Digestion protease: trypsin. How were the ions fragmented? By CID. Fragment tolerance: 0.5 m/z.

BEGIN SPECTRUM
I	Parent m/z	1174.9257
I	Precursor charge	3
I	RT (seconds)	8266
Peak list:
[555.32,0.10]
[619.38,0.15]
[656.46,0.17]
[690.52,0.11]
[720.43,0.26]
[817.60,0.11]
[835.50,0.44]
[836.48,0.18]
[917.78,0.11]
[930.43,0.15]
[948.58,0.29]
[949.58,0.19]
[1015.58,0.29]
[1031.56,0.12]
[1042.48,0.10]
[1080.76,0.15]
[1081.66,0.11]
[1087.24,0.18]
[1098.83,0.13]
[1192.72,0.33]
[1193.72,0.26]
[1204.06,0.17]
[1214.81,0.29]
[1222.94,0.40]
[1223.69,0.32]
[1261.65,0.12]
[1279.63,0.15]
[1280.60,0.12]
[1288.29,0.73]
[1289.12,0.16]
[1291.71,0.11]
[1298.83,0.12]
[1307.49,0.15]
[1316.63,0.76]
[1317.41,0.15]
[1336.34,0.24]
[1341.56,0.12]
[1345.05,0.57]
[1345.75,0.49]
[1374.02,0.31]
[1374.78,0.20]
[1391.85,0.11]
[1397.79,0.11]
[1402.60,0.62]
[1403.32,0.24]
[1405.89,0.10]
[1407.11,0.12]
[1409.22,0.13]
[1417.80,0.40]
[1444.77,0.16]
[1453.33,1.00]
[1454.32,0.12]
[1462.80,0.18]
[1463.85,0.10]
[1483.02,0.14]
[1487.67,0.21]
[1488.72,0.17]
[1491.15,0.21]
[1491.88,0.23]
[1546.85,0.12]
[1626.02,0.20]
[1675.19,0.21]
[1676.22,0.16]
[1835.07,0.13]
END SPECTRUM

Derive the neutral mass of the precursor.
(m/z − 1.00728) × 3 = 3521.755 Da.

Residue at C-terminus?
Arginine [R].

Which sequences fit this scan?
#1 DSIVQFSDPQGLGRFWQVGNVLMLDTPTM[+15.9949]VR (99%)

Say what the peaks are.
619.38: y5, 720.43: y6, 835.50: y7, 948.58: y8, 1192.72: y10, 1291.71: y11, 1405.89: y12, 1462.80: y13, 1204.06: y21^2, 1316.63: y23^2, 1374.02: y24^2, 1491.15: y26^2, 690.52: b6, 917.78: b16^2, 1222.94: b22^2, 1288.29: b23^2, 1345.05: b24^2, 1402.60: b25^2, 1675.19: b30^2, 1444.77: y13-H2O, 836.48: y7 13C, 949.58: y8 13C, 1193.72: y10 13C, 1463.85: y13 13C